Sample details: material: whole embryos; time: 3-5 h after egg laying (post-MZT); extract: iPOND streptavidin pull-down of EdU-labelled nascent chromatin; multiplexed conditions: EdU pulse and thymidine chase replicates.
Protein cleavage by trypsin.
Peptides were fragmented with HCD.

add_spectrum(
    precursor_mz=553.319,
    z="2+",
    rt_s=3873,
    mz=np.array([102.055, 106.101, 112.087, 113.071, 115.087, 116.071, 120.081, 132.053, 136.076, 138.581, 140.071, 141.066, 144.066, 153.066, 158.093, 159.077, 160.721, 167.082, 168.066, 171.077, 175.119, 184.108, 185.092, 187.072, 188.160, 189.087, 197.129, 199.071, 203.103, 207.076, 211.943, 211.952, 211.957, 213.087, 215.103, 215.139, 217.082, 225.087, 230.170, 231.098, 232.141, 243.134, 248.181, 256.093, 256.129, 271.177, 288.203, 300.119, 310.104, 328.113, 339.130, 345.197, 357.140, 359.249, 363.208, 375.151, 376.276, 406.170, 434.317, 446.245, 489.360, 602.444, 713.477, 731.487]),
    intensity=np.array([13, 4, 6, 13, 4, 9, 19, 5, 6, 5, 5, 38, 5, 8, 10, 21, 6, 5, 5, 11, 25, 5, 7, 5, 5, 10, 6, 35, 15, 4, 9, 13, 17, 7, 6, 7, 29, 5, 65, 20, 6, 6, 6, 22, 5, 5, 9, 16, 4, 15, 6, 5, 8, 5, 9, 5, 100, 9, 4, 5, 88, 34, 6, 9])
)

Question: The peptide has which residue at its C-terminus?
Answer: Residue: lysine (K).

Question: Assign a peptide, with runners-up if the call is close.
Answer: GTDTELLK(+229.16), confident

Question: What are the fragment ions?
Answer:
imm E: 102.06
b2-H2O: 141.07
b2: 159.08
intact tag: 230.17
b3-H2O: 256.09
b4-H2O: 357.14
y1-NH3: 359.25
b4: 375.15
y1: 376.28
y2: 489.36
y3: 602.44
y4-H2O: 713.48
y4: 731.49

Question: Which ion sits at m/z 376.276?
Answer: The peak at m/z 376.276 comes from y1, that is, the last residue (K), charge 1+.

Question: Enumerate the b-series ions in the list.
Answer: b2 and b4.

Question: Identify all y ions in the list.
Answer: y1, y2, y3 and y4.

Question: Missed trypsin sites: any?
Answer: Zero.